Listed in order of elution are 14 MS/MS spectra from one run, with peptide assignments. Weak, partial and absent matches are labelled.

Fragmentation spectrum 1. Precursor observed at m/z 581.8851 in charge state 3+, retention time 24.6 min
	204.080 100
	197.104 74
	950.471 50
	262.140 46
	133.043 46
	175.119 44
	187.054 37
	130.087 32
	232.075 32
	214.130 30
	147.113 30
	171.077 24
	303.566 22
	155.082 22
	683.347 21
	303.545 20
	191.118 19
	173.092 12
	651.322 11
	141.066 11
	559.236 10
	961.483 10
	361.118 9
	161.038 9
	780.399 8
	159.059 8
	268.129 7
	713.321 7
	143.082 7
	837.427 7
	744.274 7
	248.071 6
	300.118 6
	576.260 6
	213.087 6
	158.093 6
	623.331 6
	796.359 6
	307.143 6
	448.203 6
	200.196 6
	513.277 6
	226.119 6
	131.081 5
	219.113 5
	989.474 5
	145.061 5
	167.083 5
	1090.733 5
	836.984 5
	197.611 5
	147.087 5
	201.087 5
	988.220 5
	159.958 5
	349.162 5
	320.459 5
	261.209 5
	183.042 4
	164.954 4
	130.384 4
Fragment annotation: 130.087 (y1-NH3); 133.043 (a1); 147.113 (y1); 204.080 (a2); 232.075 (b2); 262.140 (y2); 361.118 (b3); 448.203 (y4); 559.236 (y5-NH3); 576.260 (y5); 713.321 (y6); 796.359 (y7-CH4SO)
Interpretation: C[Carbamidomethyl]AEESC[Carbamidomethyl]FM[Oxidation]HQADDK
Posterior probability: 0.99
Share of listed intensity explained: 35%
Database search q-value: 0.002

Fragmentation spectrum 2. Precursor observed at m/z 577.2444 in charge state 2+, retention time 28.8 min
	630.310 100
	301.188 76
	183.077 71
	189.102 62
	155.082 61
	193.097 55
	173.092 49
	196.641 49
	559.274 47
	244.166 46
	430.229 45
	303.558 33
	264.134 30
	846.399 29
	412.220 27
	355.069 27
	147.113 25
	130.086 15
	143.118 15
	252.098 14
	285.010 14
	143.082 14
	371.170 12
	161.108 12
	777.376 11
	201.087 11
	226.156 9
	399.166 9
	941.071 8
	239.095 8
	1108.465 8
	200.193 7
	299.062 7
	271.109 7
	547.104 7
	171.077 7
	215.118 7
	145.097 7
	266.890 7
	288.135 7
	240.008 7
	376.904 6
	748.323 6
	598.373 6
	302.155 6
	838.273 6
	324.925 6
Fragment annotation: 130.086 (y1-NH3); 147.113 (y1); 173.092 (a2); 183.077 (b2-H2O); 201.087 (b2); 226.156 (y2-H2O); 244.166 (y2); 301.188 (y3); 412.220 (y4-H2O); 430.229 (y4); 559.274 (y5)
Interpretation: EAC[Carbamidomethyl]FSEEGPK
Posterior probability: 0.99
Share of listed intensity explained: 38%
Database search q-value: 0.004

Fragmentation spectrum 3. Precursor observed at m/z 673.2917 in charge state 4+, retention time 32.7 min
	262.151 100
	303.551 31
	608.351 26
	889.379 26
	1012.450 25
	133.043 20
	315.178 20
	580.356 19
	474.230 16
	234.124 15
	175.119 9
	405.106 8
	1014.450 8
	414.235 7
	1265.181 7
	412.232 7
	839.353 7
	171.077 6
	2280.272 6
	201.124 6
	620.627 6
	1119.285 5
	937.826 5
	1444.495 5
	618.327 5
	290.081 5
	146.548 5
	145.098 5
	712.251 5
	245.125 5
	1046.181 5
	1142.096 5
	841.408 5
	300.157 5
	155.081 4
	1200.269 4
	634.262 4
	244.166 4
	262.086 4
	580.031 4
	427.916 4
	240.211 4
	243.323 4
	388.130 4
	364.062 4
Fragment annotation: 133.043 (immonium C(cam)); 155.081 (PG internal); 175.119 (y1); 245.125 (y2-NH3); 262.086 (TC[Carbamidomethyl] internal); 262.151 (y2); 290.081 (C[Carbamidomethyl]E internal); 315.178 (b3); 405.106 (C[Carbamidomethyl]ED internal); 412.232 (b4); 474.230 (y4); 580.356 (a6); 608.351 (b6); 634.262 (y5); 839.353 (y14²⁺); 889.379 (y8); 1012.450 (b9)
Interpretation: ASRPPVC[Carbamidomethyl]EDIDEC[Carbamidomethyl]RDPGTC[Carbamidomethyl]PDSR with an M+1 precursor
Posterior probability: 0.90
Share of listed intensity explained: 63%
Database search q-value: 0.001

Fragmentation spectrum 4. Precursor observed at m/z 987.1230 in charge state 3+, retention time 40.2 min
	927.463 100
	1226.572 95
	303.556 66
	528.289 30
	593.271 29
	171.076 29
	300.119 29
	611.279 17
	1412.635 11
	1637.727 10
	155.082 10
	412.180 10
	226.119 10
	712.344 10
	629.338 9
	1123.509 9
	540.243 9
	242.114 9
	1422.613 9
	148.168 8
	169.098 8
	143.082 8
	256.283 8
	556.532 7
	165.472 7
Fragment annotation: 143.082 (P[Oxidation]G-CO internal); 155.082 (b2); 169.098 (AP internal); 171.076 (P[Oxidation]G internal); 226.119 (PQ internal); 242.114 (P[Oxidation]GA internal); 300.119 (GEP[Oxidation] internal); 528.289 (y6); 540.243 (b7); 593.271 (b8-H2O); 611.279 (b8); 629.338 (y7); 927.463 (y10); 1226.572 (y13); 1412.635 (y15); 1637.727 (y18)
Interpretation: GPP[Oxidation]GASGAPGPQGFQGPAGEP[Oxidation]GEP[Oxidation]GQTGPAGAR
Posterior probability: 0.35
Not ruled out: GP[Oxidation]PGASGAPGPQGFQGPAGEP[Oxidation]GEP[Oxidation]GQTGPAGAR (0.05); something else (0.60)
Too few site-determining ions to place the modification firmly.

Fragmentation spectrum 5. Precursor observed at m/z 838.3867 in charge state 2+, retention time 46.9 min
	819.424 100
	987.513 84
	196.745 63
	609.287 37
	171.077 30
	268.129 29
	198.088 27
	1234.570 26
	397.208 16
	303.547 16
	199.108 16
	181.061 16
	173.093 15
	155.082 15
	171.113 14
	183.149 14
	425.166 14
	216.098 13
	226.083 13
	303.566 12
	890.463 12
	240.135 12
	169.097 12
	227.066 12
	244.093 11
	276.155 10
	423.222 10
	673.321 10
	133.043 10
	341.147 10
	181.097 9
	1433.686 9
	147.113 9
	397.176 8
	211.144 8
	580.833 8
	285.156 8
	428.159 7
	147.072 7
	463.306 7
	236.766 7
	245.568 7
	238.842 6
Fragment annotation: 133.043 (immonium C(cam)); 147.113 (y1); 169.097 (PA internal); 171.113 (IG internal); 181.097 (PT-H2O internal); 183.149 (PI-CO internal); 199.108 (PT internal); 211.144 (PI internal); 216.098 (a2); 226.083 (b2-H2O); 227.066 (b2-NH3); 244.093 (b2); 276.155 (y2); 341.147 (b3); 397.208 (PIGE internal); 423.222 (y3); 425.166 (b4-NH3); 609.287 (y5); 673.321 (PIGEFE internal); 819.424 (y7); 890.463 (y8); 987.513 (y9); 1234.570 (y11)
Interpretation: QDPTSC[Carbamidomethyl]PAPIGEFEK
Posterior probability: 0.99
Share of listed intensity explained: 60%
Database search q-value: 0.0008

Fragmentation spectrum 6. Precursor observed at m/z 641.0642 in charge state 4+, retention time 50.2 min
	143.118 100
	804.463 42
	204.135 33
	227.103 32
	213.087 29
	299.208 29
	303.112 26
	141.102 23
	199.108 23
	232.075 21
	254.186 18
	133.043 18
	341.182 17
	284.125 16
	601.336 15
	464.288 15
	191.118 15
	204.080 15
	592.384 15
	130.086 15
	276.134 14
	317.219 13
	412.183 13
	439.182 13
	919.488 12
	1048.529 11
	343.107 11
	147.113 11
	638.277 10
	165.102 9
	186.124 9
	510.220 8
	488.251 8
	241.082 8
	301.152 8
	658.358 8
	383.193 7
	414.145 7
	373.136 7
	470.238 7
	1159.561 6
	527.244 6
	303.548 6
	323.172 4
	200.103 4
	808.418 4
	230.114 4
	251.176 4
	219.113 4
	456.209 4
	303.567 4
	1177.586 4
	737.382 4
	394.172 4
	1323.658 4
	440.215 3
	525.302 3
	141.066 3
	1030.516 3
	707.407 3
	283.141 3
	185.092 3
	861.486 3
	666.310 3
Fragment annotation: 130.086 (y1-NH3); 133.043 (immonium C(cam)); 141.102 (b2-H2O²⁺); 143.118 (a1); 147.113 (y1); 185.092 (PD-CO internal); 186.124 (y2-H2O); 191.118 (AF-CO internal); 199.108 (PE-CO internal); 200.103 (AQ internal); 204.080 (C[Carbamidomethyl]A-CO internal); 204.135 (y2); 213.087 (PD internal); 219.113 (AF internal); 227.103 (PE internal); 232.075 (C[Carbamidomethyl]A internal); 276.134 (FQ internal); 284.125 (PDA internal); 299.208 (b2); 303.112 (C[Carbamidomethyl]AA internal); 317.219 (y3); 341.182 (PDK internal); 373.136 (QED internal); 412.183 (PDAQ internal); 439.182 (PEPD internal); 456.209 (DPDK internal); 464.288 (y4); 488.251 (PDKF internal); 510.220 (PEPDA internal); 525.302 (b4); 592.384 (y5); 601.336 (PDKFL internal); 638.277 (PEPDAQ internal); 658.358 (PDKFLG internal); 707.407 (y6); 737.382 (b6); 804.463 (y7); 808.418 (b7); 919.488 (y8); 1030.516 (y9-H2O); 1048.529 (y9); 1159.561 (y10-NH3); 1323.658 (y11)
Interpretation: [Carbamidomethyl]-LKPEPDAQC[Carbamidomethyl]AAFQEDPDKFLGK
Posterior probability: 0.65
Not ruled out: LK[Carbamidomethyl]PEPDAQC[Carbamidomethyl]AAFQEDPDKFLGK (0.10); something else (0.25)
Too few site-determining ions to place the modification firmly.

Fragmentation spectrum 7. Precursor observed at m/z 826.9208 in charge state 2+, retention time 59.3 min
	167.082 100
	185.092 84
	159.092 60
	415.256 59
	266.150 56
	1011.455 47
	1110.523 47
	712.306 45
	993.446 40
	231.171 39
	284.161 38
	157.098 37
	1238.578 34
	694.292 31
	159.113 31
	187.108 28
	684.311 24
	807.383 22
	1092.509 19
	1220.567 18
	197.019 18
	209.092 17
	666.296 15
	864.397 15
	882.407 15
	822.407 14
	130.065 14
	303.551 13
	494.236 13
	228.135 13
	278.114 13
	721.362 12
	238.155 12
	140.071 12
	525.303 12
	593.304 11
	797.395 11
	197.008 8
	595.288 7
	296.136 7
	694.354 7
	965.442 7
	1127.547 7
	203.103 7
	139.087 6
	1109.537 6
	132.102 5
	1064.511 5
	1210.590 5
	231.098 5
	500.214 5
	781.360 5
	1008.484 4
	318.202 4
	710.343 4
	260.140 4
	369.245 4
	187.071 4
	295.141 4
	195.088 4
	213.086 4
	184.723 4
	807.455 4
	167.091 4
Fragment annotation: 132.102 (y1); 157.098 (PS-CO internal); 159.092 (immonium W); 159.113 (SV-CO internal); 167.082 (PS-H2O internal); 185.092 (PS internal); 187.071 (GE internal); 187.108 (SV internal); 195.088 (GH internal); 203.103 (a2); 213.086 (b2-H2O); 228.135 (VQ internal); 231.098 (b2); 231.171 (y2); 266.150 (PSV-H2O internal); 284.161 (PSV internal); 296.136 (TGH internal); 318.202 (y3); 415.256 (y4); 500.214 (b4-H2O); 525.303 (y5-H2O); 684.311 (a6); 694.292 (b6-H2O); 712.306 (b6); 807.383 (b7-H2O); 864.397 (b8-H2O); 882.407 (b8); 993.446 (b9-H2O); 1011.455 (b9); 1092.509 (b10-H2O); 1110.523 (b10); 1210.590 (a11); 1220.567 (b11-H2O); 1238.578 (b11)
Interpretation: ETWTGHIGEVQPSVL
Posterior probability: 0.99
Share of listed intensity explained: 79%
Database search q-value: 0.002

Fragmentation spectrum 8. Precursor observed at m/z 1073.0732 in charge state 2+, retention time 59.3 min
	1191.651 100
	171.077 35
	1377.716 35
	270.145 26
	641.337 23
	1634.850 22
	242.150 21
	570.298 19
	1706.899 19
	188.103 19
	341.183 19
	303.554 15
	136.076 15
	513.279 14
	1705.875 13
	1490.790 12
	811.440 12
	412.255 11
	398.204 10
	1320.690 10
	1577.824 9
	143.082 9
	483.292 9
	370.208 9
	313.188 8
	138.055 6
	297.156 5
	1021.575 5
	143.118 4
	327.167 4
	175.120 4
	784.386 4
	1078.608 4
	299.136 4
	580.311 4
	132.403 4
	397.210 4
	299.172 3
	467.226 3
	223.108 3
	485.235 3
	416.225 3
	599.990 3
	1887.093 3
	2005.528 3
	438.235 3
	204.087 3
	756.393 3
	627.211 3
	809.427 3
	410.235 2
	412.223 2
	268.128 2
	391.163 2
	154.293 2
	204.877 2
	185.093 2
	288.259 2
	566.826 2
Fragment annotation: 143.082 (P[Oxidation]G-CO internal); 143.118 (a2); 171.077 (P[Oxidation]G internal); 175.120 (y1); 242.150 (GIA internal); 268.128 (P[Oxidation]GP internal); 270.145 (P[Oxidation]GV internal); 299.172 (GIAG internal); 313.188 (a4); 341.183 (b4); 398.204 (P[Oxidation]GVAG internal); 416.225 (y4); 438.235 (P[Oxidation]GPLG internal); 485.235 (P[Oxidation]GVAGS internal); 513.279 (y5); 570.298 (y6); 641.337 (y7); 809.427 (y18-NH3²⁺); 811.440 (y9); 1021.575 (y11); 1078.608 (y12); 1191.651 (y13); 1320.690 (y14); 1377.716 (y15); 1490.790 (y16); 1577.824 (y17); 1634.850 (y18); 1705.875 (y19)
Interpretation: GLP[Oxidation]GVAGSLGEP[Oxidation]GPLGIAGPP[Oxidation]GAR
Posterior probability: 0.70
Not ruled out: something else (0.30)

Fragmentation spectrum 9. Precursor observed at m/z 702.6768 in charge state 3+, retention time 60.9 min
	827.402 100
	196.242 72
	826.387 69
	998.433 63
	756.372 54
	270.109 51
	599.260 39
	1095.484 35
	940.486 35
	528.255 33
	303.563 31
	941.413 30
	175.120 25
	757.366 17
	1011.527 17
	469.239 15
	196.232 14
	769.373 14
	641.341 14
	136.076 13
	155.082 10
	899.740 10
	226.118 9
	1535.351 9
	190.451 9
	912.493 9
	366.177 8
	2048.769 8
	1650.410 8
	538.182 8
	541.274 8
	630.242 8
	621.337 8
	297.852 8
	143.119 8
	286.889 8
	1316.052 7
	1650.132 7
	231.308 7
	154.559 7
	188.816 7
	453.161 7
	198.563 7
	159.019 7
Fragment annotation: 136.076 (immonium Y); 155.082 (PG internal); 175.120 (y1); 226.118 (b2-H2O); 270.109 (PGD internal); 366.177 (HLD internal); 528.255 (b4); 599.260 (y4); 641.341 (b5); 756.372 (b6); 769.373 (y6); 826.387 (y7); 827.402 (b7); 912.493 (a8); 940.486 (b8); 941.413 (y8); 998.433 (y9); 1011.527 (b9); 1095.484 (y10)
Interpretation: [Carbamidomethyl]-VSFHLDALAPGDGGLYTC[Carbamidomethyl]R
Posterior probability: 0.65
Not ruled out: VSFH[Carbamidomethyl]LDALAPGDGGLYTC[Carbamidomethyl]R (0.05); something else (0.30)
Too few site-determining ions to place the modification firmly.

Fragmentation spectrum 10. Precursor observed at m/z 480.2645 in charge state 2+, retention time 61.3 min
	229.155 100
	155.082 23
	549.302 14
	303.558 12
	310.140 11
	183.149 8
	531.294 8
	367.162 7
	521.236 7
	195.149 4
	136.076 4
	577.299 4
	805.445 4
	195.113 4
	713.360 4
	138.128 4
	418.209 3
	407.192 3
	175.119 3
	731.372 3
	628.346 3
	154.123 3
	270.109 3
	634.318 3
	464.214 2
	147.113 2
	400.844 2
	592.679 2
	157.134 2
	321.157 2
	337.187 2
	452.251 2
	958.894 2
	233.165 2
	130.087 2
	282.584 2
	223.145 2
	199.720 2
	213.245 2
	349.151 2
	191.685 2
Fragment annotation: 155.082 (b2); 195.113 (PP internal); 229.155 (y2); 270.109 (PDG internal); 310.140 (PPD internal); 367.162 (PPDG internal); 407.192 (PPPD internal); 464.214 (b5); 521.236 (b6); 577.299 (PPDGPL internal); 713.360 (b8-H2O); 731.372 (b8); 805.445 (y8)
Interpretation: GPPPDGPLPL
Posterior probability: 0.60
Not ruled out: something else (0.40)

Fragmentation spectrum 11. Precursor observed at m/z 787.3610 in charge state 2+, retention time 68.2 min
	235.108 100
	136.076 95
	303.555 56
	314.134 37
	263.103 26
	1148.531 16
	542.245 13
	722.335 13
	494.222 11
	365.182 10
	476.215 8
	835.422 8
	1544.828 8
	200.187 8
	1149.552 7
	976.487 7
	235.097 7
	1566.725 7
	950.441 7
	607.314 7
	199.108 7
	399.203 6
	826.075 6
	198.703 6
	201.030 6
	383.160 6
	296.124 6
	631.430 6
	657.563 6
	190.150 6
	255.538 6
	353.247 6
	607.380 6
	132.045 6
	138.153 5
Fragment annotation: 136.076 (immonium Y); 199.108 (PT internal); 235.108 (a2); 263.103 (b2); 296.124 (PTD-H2O internal); 314.134 (PTD internal); 365.182 (y2); 476.215 (y3-H2O); 494.222 (y3); 542.245 (PTDID internal); 607.314 (y4); 722.335 (y5); 835.422 (y6); 950.441 (y7); 1148.531 (y9)
Interpretation: DFYPTDIDIEW[Dioxidation]K
Posterior probability: 0.90
Share of listed intensity explained: 67%
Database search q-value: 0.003

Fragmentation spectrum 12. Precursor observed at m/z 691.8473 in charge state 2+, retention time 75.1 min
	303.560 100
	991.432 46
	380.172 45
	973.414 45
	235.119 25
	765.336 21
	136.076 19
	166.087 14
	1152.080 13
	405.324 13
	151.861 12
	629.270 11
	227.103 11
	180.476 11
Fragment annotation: 136.076 (immonium Y); 166.087 (y1); 227.103 (PE internal); 235.119 (b2); 380.172 (b3-H2O); 765.336 (b6); 973.414 (b8-H2O); 991.432 (b8)
Interpretation: HPYFYGPELLF
Posterior probability: 0.90
Share of listed intensity explained: 58%
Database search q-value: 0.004

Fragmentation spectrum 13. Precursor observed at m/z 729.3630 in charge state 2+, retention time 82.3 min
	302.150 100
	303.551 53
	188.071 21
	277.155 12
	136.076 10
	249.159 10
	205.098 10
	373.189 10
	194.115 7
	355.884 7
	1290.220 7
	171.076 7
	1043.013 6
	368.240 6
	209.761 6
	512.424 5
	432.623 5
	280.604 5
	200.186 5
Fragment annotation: 136.076 (immonium Y); 205.098 (y1); 249.159 (a2); 277.155 (b2); 302.150 (y2); 373.189 (y3)
Interpretation: LYITTC[Carbamidomethyl]SFVAPW
Posterior probability: 0.90
Share of listed intensity explained: 52%
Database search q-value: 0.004

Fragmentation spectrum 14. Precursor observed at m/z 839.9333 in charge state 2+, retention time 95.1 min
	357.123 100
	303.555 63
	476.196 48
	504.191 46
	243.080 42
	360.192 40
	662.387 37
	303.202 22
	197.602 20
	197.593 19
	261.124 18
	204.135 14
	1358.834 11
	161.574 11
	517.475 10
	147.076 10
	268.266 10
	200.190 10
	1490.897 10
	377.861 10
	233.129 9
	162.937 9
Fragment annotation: 204.135 (y2); 233.129 (PY-CO internal); 243.080 (b2); 261.124 (PY internal); 303.202 (y3); 357.123 (b3); 360.192 (PYV internal); 476.196 (a4); 504.191 (b4); 662.387 (y6)
Interpretation: C[Pyro-carbamidomethyl]VNFIESALPYVVGK
Posterior probability: 0.40
Not ruled out: something else (0.60)

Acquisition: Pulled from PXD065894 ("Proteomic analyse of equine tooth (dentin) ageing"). This sample is of Equus caballus origin. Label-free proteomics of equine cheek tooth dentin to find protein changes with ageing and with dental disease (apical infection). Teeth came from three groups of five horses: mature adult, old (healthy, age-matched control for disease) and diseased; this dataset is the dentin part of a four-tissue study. Experimental condition: material: dentin. Digest: trypsin. The spectra were recorded on Q Exactive HF.